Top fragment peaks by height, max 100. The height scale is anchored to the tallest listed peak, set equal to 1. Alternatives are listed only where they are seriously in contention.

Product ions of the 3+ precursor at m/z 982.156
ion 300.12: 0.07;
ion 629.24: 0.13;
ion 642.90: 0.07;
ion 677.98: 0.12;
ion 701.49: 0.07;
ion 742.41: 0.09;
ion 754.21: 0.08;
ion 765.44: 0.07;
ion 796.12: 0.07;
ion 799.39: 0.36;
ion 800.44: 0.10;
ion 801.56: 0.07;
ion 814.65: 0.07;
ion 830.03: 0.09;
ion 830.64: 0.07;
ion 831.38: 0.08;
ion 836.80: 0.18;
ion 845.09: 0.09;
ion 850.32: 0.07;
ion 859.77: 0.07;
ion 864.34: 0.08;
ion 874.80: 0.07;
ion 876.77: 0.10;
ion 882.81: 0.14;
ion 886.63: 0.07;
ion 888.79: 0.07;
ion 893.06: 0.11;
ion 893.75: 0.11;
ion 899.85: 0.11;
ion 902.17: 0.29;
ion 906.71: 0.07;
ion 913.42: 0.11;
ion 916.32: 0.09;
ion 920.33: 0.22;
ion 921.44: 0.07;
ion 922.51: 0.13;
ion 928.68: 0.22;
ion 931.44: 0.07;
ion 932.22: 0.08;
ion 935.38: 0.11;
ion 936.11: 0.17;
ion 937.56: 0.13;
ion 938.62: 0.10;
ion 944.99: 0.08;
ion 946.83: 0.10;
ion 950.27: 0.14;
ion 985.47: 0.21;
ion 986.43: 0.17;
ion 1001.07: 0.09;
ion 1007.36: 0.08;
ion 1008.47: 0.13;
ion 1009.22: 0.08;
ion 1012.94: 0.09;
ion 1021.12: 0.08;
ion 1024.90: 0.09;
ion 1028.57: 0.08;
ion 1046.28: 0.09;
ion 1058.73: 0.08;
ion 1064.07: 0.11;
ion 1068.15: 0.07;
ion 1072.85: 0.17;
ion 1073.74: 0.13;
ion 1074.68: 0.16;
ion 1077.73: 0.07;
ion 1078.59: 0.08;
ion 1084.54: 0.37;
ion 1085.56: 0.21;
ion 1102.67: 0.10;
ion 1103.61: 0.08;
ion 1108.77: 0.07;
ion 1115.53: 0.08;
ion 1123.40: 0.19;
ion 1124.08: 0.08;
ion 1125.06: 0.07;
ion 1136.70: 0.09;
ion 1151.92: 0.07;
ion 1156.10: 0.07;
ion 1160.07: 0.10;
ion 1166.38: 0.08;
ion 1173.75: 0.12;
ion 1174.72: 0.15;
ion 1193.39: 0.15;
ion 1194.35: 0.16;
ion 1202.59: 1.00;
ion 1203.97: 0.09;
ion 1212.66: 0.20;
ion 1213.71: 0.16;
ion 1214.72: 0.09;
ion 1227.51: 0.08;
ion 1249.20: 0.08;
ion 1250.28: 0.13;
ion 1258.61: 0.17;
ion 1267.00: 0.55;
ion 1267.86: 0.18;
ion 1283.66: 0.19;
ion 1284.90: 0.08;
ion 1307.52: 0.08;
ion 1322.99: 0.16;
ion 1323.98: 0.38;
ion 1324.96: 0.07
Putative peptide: DAIIEGTTKC(cam)AGC(cam)GNLAKVWGLFGRSY (confidence 99%)
Mods: carbamidomethylation on C10 and carbamidomethylation on C13; Chemical formula: C129H202N36O39S2; Protein match: Putative proline--tRNA ligase C19C7.06 (prs1, O60155); Neutral mass: 2943.446 Da; Residues whose order the peaks leave open: D1-I3, T7-K9, A11-G12, C13-L16, F23-Y27
Peak identities: y5 at 629.24; y6 at 742.41; y7 at 799.39; y8 at 985.47; y9 at 1084.54; y10 at 1212.66; y11 at 1283.66; y15^2 at 864.34; y17^2 at 928.68; y18^2 at 1008.47; y21^2 at 1173.75; y22^2 at 1202.59; y23^2 at 1267.00; b3 at 300.12; b16^2 at 831.38; b18^2 at 931.44; y16^2 or b25^3 at 893.06; y7 M+1 at 800.44; y8 M+1 at 986.43; y9 M+1 at 1085.56; y10 M+1 at 1213.71

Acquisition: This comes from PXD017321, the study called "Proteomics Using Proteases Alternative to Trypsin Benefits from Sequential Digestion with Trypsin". Species sampled: Schizosaccharomyces pombe OY26. Sample details: strain: oy26; material: whole cell lysate; extract: in-gel digest with AspN. Proteins were digested with Asp-N. Spectra were recorded on LTQ Orbitrap Elite using CID fragmentation. Expect fragment mass errors of up to 0.5 m/z.